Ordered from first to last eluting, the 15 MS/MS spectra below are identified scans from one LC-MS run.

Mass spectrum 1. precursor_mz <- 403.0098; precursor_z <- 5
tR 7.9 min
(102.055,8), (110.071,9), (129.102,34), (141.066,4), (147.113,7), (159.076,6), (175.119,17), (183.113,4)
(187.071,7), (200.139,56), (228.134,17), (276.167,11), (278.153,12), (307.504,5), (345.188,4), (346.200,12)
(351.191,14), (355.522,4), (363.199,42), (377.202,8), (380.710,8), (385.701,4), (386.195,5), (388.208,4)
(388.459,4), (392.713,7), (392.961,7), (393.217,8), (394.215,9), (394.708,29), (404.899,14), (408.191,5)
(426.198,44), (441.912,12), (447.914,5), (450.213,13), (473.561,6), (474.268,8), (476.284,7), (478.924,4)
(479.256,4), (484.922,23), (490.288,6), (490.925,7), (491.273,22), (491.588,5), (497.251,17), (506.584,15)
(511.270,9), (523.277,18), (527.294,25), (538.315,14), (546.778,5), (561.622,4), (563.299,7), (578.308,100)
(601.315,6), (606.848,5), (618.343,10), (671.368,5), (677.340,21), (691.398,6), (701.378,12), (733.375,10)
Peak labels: 175.119 = y1 +R | 276.167 = y2 +T | 363.199 = y3 +S | 476.284 = y4 +I | 474.268 = y8++ | 538.315 = y9++ +K | 606.848 = y10++ +H | 404.899 = y10+++ | 671.368 = y11++ +E | 447.914 = y11+++ | 490.925 = y12+++ +E | 523.277 = y13+++ +P | 561.622 = y14+++ +D | 345.188 = y3-H2O | 426.198 = b4-H2O | 102.055 = a1 | 110.071 = immonium H
Putative IDs:
- EAKDPEEHKDRTVISTR (near certain)
Elemental formula: C83H139N27O31 | Precursor error: -0.2 ppm | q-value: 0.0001 | Taxon: Akkermansia muciniphila | Neutral mass: 2010.013 Da
Further peaks fit a co-eluting peptide: ADQITEK, charge 2, m/z 402.71; its peaks: 147.113 = y1 | 187.071 = b2 | 377.202 = y3 | 490.288 = y4 | 618.343 = y5 | 733.375 = y6

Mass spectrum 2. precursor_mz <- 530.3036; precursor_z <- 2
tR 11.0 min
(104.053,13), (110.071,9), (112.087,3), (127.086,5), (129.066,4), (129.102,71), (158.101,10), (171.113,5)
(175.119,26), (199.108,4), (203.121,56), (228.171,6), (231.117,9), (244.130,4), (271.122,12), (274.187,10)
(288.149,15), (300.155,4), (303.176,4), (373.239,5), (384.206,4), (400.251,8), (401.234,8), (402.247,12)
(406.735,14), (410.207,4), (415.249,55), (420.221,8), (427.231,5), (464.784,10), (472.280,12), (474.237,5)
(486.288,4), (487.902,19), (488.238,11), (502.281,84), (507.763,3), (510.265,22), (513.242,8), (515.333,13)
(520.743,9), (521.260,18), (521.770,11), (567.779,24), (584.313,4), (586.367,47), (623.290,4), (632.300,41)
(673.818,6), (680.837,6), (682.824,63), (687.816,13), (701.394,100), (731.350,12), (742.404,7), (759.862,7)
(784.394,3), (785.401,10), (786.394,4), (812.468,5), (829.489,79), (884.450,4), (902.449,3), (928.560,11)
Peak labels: 175.119 = y1 +R | 303.176 = y2 +Q | 402.247 = y3 +V | 515.333 = y4 +I | 586.367 = y5 +A | 701.394 = y6 +D | 829.489 = y7 +K | 415.249 = y7++ | 928.560 = y8 +V | 464.784 = y8++ | 231.117 = b2 +MV | 474.237 = b4 +KD | 812.468 = y7-NH3 | 406.735 = y7-NH3++ | 203.121 = a2 | 228.171 = internal VK | 244.130 = internal KD | 300.155 = internal DAI | 104.053 = immonium M | 112.087 = immonium R-NH3
Putative IDs:
- MVKDAIVQR (near certain)
Elemental formula: C45H82N14O13S | Precursor error: +1.9 ppm | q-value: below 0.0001 | Taxon: Akkermansia muciniphila | Neutral mass: 1058.593 Da

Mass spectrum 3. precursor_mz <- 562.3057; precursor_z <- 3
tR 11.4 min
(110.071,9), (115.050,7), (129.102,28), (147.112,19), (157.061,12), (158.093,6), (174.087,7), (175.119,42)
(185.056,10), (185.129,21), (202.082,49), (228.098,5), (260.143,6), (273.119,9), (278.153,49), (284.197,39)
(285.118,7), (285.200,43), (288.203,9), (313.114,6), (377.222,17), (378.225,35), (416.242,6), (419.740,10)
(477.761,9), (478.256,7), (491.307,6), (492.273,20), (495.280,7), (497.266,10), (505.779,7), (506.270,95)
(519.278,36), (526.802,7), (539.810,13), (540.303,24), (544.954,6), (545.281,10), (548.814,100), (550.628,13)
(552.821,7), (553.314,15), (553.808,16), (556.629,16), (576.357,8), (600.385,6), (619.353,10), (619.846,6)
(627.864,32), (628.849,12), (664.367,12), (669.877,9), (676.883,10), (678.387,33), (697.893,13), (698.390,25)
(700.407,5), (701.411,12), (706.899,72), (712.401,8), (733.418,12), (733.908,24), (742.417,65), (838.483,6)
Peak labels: 175.119 = y1 +R | 576.357 = y9++ | 627.864 = y10++ +C | 678.387 = y11++ +T | 706.899 = y12++ +G | 742.417 = y13++ +A | 495.280 = y13+++ | 202.082 = b2 +SN | 273.119 = b3 +A | 158.093 = y1-NH3 | 619.353 = y10-NH3++ | 669.877 = y11-NH3++ | 697.893 = y12-H2O++ | 698.390 = y12-NH3++ | 733.418 = y13-H2O++ | 733.908 = y13-NH3++ | 185.056 = b2-NH3 | 313.114 = b4-NH3 | 174.087 = a2 | 556.629 = p-NH3+++
Putative IDs:
- SNAGTCINQRPIVRR (very likely)
Elemental formula: C68H121N27O21S | Precursor error: +0.1 ppm | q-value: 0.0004 | Taxon: Akkermansia muciniphila | Neutral mass: 1683.895 Da

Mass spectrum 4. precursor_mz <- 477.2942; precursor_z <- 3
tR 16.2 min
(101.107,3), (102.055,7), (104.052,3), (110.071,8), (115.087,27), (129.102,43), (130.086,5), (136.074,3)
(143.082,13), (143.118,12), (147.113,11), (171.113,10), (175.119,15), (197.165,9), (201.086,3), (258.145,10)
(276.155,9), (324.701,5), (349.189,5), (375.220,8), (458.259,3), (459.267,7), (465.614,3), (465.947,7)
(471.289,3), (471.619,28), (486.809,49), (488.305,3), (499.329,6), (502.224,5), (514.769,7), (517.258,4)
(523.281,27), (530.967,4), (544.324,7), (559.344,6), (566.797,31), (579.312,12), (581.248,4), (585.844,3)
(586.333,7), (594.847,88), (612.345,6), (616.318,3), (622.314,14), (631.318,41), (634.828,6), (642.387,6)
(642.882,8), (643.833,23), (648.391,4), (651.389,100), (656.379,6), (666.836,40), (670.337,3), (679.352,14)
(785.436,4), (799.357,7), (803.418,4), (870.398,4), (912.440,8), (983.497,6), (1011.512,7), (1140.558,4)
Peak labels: 175.119 = y1 +R | 499.329 = y4 +KPV | 486.809 = y8++ | 544.324 = y9++ +D | 594.847 = y10++ +T | 651.389 = y11++ +L | 458.259 = b4 | 585.844 = y10-H2O++ | 586.333 = y10-NH3++ | 642.387 = y11-H2O++ | 642.882 = y11-NH3++ | 101.107 = a1 | 471.289 = p-H2O+++ | 471.619 = p-NH3+++
Putative IDs:
- KLTDFGIRKPVR (near certain)
Elemental formula: C65H112N20O16 | Precursor error: +3.0 ppm | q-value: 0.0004 | Taxon: Akkermansia muciniphila | Neutral mass: 1428.861 Da
Further peaks fit a co-eluting peptide: AAETRDPEALVEK, charge 3, m/z 476.92; its peaks: 143.082 = b2 | 147.113 = y1 | 276.155 = y2 | 488.305 = y4 | 559.344 = y5 | 785.436 = y7 | 870.398 = b8

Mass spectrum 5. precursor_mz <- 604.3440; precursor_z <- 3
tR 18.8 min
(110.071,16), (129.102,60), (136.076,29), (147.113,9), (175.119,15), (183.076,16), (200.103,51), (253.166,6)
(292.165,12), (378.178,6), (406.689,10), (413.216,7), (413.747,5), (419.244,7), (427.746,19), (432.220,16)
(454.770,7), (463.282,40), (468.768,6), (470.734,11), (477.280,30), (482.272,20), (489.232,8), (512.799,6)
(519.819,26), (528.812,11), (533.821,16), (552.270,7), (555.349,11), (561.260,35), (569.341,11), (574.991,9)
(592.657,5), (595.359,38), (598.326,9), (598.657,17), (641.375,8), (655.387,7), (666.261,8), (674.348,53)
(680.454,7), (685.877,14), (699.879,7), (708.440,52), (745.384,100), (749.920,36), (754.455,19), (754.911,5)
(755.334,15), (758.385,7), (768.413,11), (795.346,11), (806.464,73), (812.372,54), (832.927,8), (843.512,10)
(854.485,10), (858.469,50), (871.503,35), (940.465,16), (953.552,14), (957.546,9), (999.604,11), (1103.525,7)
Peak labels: 175.119 = y1 +R | 432.220 = y3 +QE | 561.260 = y4 +E | 674.348 = y5 +L | 745.384 = y6 +A | 858.469 = y7 +I | 957.546 = y8 +V | 685.877 = y11++ +RQE | 749.920 = y12++ +K | 806.464 = y13++ +I | 200.103 = b2 +AQ | 854.485 = b7 | 427.746 = b7++ | 953.552 = b8 +V | 477.280 = b8++ | 533.821 = b9++ +I | 569.341 = b10++ +A | 183.076 = b2-NH3 | 468.768 = b8-NH3++
Putative IDs:
- AQIKRQEVIALEQER (near certain)
Elemental formula: C77H135N25O25 | Precursor error: +2.2 ppm | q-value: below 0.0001 | Taxon: Akkermansia muciniphila | Neutral mass: 1810.010 Da
Further peaks fit a co-eluting peptide: LRPDLIYKGPMNHEK, charge 3, m/z 604.33; its peaks: 147.113 = y1 | 413.216 = y3 | 482.272 = b4 | 595.359 = b5 | 708.440 = b6 | 812.372 = y7 | 871.503 = b7 | 940.465 = y8 | 999.604 = b8 | 1103.525 = y9

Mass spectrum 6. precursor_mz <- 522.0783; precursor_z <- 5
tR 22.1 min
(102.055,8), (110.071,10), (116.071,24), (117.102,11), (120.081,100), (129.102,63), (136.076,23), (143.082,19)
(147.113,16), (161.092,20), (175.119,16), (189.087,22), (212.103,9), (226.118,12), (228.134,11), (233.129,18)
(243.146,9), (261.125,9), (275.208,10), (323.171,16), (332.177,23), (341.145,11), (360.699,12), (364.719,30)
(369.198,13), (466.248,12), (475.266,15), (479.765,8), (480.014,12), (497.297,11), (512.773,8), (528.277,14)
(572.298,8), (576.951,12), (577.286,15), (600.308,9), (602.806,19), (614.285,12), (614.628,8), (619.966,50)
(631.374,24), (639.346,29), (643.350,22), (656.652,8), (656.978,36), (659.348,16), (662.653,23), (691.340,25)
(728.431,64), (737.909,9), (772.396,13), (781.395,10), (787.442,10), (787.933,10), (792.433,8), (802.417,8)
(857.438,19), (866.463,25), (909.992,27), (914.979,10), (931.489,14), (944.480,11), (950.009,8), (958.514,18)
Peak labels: 147.113 = y1 +K | 275.208 = y2 +K | 631.374 = y5 +NEI | 728.431 = y6 +P | 364.719 = y6++ | 737.909 = y12++ | 787.442 = y13++ +V | 866.463 = y15++ +GT | 909.992 = y16++ +S | 958.514 = y17++ +P | 639.346 = y17+++ | 189.087 = b2 +ST | 528.277 = b5 +NKP | 691.340 = b6 +Y | 129.102 = y1-H2O | 950.009 = y17-NH3++ | 857.438 = b16-H2O++ | 161.092 = a2 | 212.103 = internal PN | 233.129 = internal PY-CO | 243.146 = internal NK | 261.125 = internal PY | 341.145 = internal PNE | 102.055 = immonium E | 120.081 = immonium F | 136.076 = immonium Y
Putative IDs:
- STNKPYPSGTVLRDTNFPNEIKK (near certain)
Elemental formula: C115H184N32O37 | Precursor error: +2.0 ppm | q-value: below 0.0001 | Taxon: Akkermansia muciniphila | Neutral mass: 2605.355 Da

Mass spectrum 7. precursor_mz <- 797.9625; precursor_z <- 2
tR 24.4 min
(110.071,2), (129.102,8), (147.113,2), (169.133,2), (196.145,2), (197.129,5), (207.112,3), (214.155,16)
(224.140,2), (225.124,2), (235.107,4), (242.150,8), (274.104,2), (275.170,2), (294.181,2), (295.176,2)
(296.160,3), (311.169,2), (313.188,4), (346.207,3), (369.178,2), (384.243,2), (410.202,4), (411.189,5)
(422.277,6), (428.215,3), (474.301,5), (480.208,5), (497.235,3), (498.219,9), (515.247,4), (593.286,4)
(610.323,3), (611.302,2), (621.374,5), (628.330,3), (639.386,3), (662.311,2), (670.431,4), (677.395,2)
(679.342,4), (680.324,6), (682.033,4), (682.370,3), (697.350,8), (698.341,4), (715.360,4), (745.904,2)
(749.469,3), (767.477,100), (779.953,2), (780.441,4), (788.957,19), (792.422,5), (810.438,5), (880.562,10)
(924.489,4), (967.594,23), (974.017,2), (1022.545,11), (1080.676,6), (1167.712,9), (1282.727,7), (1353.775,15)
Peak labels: 147.113 = y1 +K | 275.170 = y3 +GA | 346.207 = y4 +A | 474.301 = y5 +K | 670.431 = y7 +PV | 767.477 = y8 +P | 384.243 = y8++ | 880.562 = y9 +I | 967.594 = y10 +S | 1080.676 = y11 +L | 1167.712 = y12 +S | 1282.727 = y13 +D | 1353.775 = y14 +A | 677.395 = y14++ | 242.150 = b2 +QI | 313.188 = b3 +A | 428.215 = b4 +D | 515.247 = b5 +S | 628.330 = b6 +L | 715.360 = b7 +S | 1022.545 = b10 +IPP | 129.102 = y1-H2O | 224.140 = b2-H2O | 225.124 = b2-NH3 | 295.176 = b3-H2O | 296.160 = b3-NH3 | 410.202 = b4-H2O | 411.189 = b4-NH3 | 497.235 = b5-H2O | 498.219 = b5-NH3 | 610.323 = b6-H2O | 611.302 = b6-NH3 | 697.350 = b7-H2O | 698.341 = b7-NH3 | 810.438 = b8-H2O | 214.155 = a2 | 788.957 = p-H2O++ | 169.133 = internal PV-CO | 197.129 = internal PV | 274.104 = internal ADS | 294.181 = internal PPV | 422.277 = internal PPVK
Putative IDs:
- QIADSLSIPPVKAGAK (near certain)
Elemental formula: C71H123N19O22 | Precursor error: +0.9 ppm | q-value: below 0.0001 | Taxon: Akkermansia muciniphila | Neutral mass: 1593.910 Da

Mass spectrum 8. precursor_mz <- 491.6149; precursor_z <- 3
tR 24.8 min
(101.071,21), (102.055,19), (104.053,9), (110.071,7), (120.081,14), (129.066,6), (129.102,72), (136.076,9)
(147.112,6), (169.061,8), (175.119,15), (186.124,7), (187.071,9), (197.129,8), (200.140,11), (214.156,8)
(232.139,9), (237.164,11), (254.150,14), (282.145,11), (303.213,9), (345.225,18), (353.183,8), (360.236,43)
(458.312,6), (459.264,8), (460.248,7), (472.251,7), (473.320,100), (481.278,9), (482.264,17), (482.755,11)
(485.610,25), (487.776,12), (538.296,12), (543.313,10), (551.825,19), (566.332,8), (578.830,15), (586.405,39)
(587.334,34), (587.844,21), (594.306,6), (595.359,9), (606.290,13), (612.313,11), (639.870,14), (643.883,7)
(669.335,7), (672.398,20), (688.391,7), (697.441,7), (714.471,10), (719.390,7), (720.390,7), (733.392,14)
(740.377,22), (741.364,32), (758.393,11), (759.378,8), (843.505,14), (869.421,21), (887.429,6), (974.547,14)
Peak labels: 147.112 = y1 +K | 303.213 = y2 +R | 360.236 = y3 +G | 473.320 = y4 +L | 237.164 = y4++ | 586.405 = y5 +I | 843.505 = y7 +EQ | 974.547 = y8 +M | 487.776 = y8++ | 551.825 = y9++ +K | 643.883 = y11++ +IA | 672.398 = y12++ +G | 187.071 = b2 +EG | 759.378 = b7 | 887.429 = b8 +Q | 129.102 = y1-H2O | 697.441 = y6-NH3 | 543.313 = y9-NH3++ | 578.830 = y10-NH3++ | 169.061 = b2-H2O | 282.145 = b3-H2O | 353.183 = b4-H2O | 481.278 = b5-H2O | 482.264 = b5-NH3 | 612.313 = b6-H2O | 741.364 = b7-H2O | 869.421 = b8-H2O | 102.055 = a1 | 485.610 = p-H2O+++ | 200.140 = internal AK | 101.071 = immonium Q | 104.053 = immonium M
Putative IDs:
- EGIAKMEQILGRK (near certain)
Elemental formula: C63H113N19O19S | Precursor error: +3.2 ppm | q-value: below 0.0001 | Taxon: Akkermansia muciniphila | Neutral mass: 1471.823 Da

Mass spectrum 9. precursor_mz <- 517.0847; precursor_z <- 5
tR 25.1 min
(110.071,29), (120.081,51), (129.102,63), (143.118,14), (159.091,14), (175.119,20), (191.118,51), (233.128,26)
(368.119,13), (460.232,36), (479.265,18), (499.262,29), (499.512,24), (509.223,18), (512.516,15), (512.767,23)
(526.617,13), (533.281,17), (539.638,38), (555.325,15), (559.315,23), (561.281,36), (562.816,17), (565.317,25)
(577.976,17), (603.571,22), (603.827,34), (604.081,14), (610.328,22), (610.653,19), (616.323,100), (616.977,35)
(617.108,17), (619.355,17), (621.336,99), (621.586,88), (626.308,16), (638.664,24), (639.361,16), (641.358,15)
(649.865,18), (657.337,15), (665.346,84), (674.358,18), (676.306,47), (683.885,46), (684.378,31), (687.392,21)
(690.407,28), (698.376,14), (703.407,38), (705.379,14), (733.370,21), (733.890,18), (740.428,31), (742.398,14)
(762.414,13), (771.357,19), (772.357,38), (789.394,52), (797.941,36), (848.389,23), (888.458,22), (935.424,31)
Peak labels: 175.119 = y1 +R | 460.232 = y4 +PGM | 561.281 = y5 +T | 676.306 = y6 +D | 789.394 = y7 +I | 888.458 = y8 +V | 638.664 = y18+++ | 555.325 = b5 | 565.317 = b16+++ | 772.357 = y7-NH3 | 143.118 = a2
Putative IDs:
- VADRLIGEGRVEVNGKVIDTPGMR (very likely)
Elemental formula: C109H189N35O35S | Precursor error: +2.5 ppm | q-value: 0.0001 | Taxon: Akkermansia muciniphila | Neutral mass: 2580.387 Da

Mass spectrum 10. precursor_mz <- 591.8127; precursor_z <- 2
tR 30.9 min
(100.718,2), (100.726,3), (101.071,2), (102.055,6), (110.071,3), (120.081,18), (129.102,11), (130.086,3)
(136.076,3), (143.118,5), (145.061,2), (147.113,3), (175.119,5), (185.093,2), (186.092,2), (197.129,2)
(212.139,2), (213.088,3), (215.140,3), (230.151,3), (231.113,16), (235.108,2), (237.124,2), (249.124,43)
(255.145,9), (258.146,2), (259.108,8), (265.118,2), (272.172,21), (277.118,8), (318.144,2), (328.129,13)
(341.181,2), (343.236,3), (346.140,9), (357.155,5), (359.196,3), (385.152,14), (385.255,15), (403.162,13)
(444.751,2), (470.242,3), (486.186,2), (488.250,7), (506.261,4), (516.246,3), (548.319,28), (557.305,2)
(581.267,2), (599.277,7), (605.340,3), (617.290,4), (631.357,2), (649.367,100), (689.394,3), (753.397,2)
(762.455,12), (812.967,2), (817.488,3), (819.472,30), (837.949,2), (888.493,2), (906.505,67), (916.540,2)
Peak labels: 175.119 = y1 +R | 272.172 = y2 +P | 385.255 = y3 +L | 548.319 = y4 +Y | 649.367 = y5 +T | 762.455 = y6 +I | 819.472 = y7 +G | 906.505 = y8 +S | 277.118 = b2 +EF | 255.145 = y2-NH3 | 631.357 = y5-H2O | 888.493 = y8-H2O | 444.751 = y8-H2O++ | 259.108 = b2-H2O | 346.140 = b3-H2O | 403.162 = b4-H2O | 516.246 = b5-H2O | 617.290 = b6-H2O | 102.055 = a1 | 249.124 = a2 | 145.061 = internal SG | 197.129 = internal IT-H2O | 215.140 = internal IT | 235.108 = internal FS | 237.124 = internal TY-CO | 258.146 = internal SGI | 265.118 = internal TY | 359.196 = internal SGIT | 120.081 = immonium F | 136.076 = immonium Y
Putative IDs:
- EFSGITYLPR (near certain)
Elemental formula: C55H83N13O16 | Precursor error: +2.3 ppm | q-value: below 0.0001 | Taxon: Akkermansia muciniphila | Neutral mass: 1181.611 Da

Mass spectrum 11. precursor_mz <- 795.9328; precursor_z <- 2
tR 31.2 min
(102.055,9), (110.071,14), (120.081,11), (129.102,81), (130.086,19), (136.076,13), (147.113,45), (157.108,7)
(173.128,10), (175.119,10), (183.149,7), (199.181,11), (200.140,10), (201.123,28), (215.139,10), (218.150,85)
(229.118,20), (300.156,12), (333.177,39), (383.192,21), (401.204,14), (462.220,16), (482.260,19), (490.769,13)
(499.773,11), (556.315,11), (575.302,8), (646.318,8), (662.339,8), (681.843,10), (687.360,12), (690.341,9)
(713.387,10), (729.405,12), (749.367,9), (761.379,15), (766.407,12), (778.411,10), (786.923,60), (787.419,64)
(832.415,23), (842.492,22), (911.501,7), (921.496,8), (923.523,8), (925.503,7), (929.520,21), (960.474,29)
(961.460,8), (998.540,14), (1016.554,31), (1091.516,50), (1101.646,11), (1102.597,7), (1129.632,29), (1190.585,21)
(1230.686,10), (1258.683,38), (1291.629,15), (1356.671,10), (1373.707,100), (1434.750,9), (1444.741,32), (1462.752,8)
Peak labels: 147.113 = y1 +K | 218.150 = y2 +A | 333.177 = y3 +D | 462.220 = y4 +E | 575.302 = y5 +L | 662.339 = y6 +S | 749.367 = y7 +S | 482.260 = y9++ +TL | 1434.750 = y13 | 729.405 = b6 | 842.492 = b7 +L | 929.520 = b8 +S | 1016.554 = b9 +S | 1129.632 = b10 +L | 1258.683 = b11 +E | 1373.707 = b12 +D | 687.360 = b12++ | 1444.741 = b13 +A | 129.102 = y1-H2O | 130.086 = y1-NH3 | 200.140 = y2-H2O | 201.123 = y2-NH3 | 911.501 = b8-H2O | 998.540 = b9-H2O | 499.773 = b9-H2O++ | 556.315 = b10-H2O++ | 1356.671 = b12-NH3 | 1101.646 = a10 | 1230.686 = a11 | 786.923 = p-H2O++ | 787.419 = p-NH3++ | 215.139 = internal TL | 102.055 = immonium E | 120.081 = immonium F
Putative IDs:
- RPLNFTLSSLEDAK (near certain)
Elemental formula: C70H115N19O23 | Precursor error: +6.1 ppm | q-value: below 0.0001 | Taxon: Akkermansia muciniphila | Neutral mass: 1589.851 Da

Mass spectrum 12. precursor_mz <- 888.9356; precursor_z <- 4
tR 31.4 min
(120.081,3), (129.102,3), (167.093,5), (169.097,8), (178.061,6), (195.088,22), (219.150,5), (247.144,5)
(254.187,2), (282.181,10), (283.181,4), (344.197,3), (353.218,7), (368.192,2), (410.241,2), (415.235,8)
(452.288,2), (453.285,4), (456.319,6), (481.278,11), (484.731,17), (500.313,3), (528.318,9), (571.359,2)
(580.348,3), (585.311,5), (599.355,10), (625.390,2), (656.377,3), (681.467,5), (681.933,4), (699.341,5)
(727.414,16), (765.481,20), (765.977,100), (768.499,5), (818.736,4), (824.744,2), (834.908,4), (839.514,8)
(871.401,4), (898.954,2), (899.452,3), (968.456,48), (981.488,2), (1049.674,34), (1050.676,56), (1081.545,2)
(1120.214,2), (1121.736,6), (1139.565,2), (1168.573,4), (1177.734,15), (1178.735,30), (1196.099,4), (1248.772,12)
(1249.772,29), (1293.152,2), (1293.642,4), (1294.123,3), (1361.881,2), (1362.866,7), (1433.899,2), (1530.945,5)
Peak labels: 585.311 = y6 | 871.401 = y9 +GDN | 968.456 = y10 +P | 484.731 = y10++ | 1081.545 = y11 +L | 1168.573 = y12 +S | 1120.214 = y32+++ | 195.088 = b2 +GH | 834.908 = b15++ | 898.954 = b16++ +K | 824.744 = b23+++ | 1293.152 = b24++ +L | 167.093 = a2 | 120.081 = immonium F | 899.452 = b16++ 13C | 1293.642 = b24++ 13C
Putative IDs:
- GHPGKLSEEMMRAMLKPDFSAASLPGDNPGANAR (very likely)
Elemental formula: C150H242N46O48S3 | Precursor error: +1.7 ppm | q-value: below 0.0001 | Taxon: Akkermansia muciniphila | Neutral mass: 3551.713 Da
Further peaks fit a co-eluting peptide: VFPAIAGAPALSPKPLVK, charge 2, m/z 888.54; its peaks: 247.144 = b2 | 344.197 = b3 | 415.235 = b4 | 456.319 = y4 | 528.318 = b5 | 599.355 = b6 | 656.377 = b7 | 681.467 = y6 | 727.414 = b8 | 768.499 = y7 | 1049.674 = y10 | 1177.734 = y12 | 1248.772 = y13

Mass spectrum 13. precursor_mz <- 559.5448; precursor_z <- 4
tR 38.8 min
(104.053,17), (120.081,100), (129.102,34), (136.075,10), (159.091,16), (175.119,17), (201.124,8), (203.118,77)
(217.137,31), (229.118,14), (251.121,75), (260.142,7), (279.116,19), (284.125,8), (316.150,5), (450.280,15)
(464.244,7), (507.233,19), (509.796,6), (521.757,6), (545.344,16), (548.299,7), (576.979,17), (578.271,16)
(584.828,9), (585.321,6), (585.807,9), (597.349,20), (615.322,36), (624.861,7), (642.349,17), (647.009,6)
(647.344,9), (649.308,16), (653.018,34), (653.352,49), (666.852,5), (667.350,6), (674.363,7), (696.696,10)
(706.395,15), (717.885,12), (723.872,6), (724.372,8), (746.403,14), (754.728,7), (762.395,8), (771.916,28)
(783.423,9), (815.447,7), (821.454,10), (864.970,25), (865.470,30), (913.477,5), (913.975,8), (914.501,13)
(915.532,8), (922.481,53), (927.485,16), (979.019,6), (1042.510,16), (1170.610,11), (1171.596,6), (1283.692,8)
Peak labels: 175.119 = y1 +R | 450.280 = y3 +FK | 597.349 = y4 +F | 783.423 = y5 +W | 927.485 = y7 +GS | 464.244 = y7++ | 1042.510 = y8 +D | 521.757 = y8++ | 1170.610 = y9 +K | 585.807 = y9++ | 1283.692 = y10 +L | 642.349 = y10++ | 706.395 = y11++ +K | 771.916 = y12++ +M | 821.454 = y13++ +V | 864.970 = y14++ +S | 576.979 = y14+++ | 922.481 = y15++ +D | 615.322 = y15+++ | 979.019 = y16++ +I | 653.018 = y16+++ | 696.696 = y17+++ +M | 279.116 = b2 +FM | 507.233 = b4 +ID | 913.477 = y15-H2O++ | 913.975 = y15-NH3++ | 251.121 = a2 | 201.124 = internal ID-CO | 229.118 = internal ID | 260.142 = internal MK | 316.150 = internal IDS | 104.053 = immonium M | 120.081 = immonium F | 159.091 = immonium W | 653.352 = y16+++ 13C | 865.470 = y14++ 13C
Putative IDs:
- FMIDSVMKLKDGSWFFKR (near certain)
Elemental formula: C105H159N25O25S2 | Precursor error: +5.4 ppm | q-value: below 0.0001 | Taxon: Akkermansia muciniphila | Neutral mass: 2234.150 Da

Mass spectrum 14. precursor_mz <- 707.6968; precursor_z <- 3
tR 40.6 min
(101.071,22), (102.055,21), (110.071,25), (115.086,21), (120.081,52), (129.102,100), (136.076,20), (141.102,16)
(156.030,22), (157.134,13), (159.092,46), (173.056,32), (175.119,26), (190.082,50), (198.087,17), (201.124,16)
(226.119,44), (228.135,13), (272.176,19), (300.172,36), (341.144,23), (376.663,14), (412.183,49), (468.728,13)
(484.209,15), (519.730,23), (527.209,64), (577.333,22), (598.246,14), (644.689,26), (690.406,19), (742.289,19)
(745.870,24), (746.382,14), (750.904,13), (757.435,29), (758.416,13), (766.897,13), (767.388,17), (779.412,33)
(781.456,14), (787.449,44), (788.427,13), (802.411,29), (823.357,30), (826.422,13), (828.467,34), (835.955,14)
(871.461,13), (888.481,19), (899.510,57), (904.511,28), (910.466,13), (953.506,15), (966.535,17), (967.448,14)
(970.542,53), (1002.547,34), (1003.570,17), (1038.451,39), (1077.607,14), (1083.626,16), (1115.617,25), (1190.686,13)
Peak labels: 190.082 = y2 +NG | 757.435 = y7 | 828.467 = y8 +A | 899.510 = y9 +A | 970.542 = y10 +A | 1083.626 = y11 +L | 1038.451 = b11 | 173.056 = y2-NH3 | 198.087 = b3-H2O | 341.144 = internal PQD | 412.183 = internal APQD | 527.209 = internal PQDAD | 101.071 = immonium Q
Putative IDs:
- GSAPQDADPQALAAAARNIING (very likely)
Elemental formula: C88H145N29O32 | Precursor error: +3.5 ppm | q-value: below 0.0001 | Taxon: Akkermansia muciniphila | Neutral mass: 2120.069 Da

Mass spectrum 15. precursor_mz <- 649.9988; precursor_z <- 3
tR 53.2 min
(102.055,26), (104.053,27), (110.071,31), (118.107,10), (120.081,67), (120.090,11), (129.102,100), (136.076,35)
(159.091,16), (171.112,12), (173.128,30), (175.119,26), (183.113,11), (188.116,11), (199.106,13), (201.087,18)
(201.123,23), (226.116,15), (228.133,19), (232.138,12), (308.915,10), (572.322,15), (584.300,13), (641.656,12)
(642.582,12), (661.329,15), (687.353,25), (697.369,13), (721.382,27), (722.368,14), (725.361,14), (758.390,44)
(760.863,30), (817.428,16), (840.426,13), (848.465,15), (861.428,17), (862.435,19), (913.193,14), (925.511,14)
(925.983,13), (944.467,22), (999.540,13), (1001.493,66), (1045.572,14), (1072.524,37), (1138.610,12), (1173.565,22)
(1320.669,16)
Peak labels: 175.119 = y1 +R | 572.322 = y4 +LFH | 687.353 = y5 +D | 758.390 = y6 +A | 944.467 = y7 +W | 1001.493 = y8 +G | 1072.524 = y9 +A | 1173.565 = y10 +T | 760.863 = y13++ +AEF | 228.133 = b3 +AGV | 173.128 = internal SL-CO | 183.113 = internal SL-H2O | 201.087 = internal AE | 201.123 = internal SL | 102.055 = immonium E | 110.071 = immonium H | 120.081 = immonium F | 159.091 = immonium W
Putative IDs:
- AGVSLAEFTAGWADLFHR (near certain)
Elemental formula: C90H130N24O25 | Precursor error: +5.5 ppm | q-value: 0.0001 | Taxon: Akkermansia muciniphila | Neutral mass: 1946.975 Da

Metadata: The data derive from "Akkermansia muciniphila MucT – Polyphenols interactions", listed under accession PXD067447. Sampled organism(s): Akkermansia muciniphila ATCC BAA-835. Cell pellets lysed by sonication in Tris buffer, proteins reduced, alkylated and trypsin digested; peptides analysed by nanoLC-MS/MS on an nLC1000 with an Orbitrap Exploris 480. The digest was prepared with trypsin. Acquisition details: instrument Orbitrap Exploris 480, fragmentation HCD.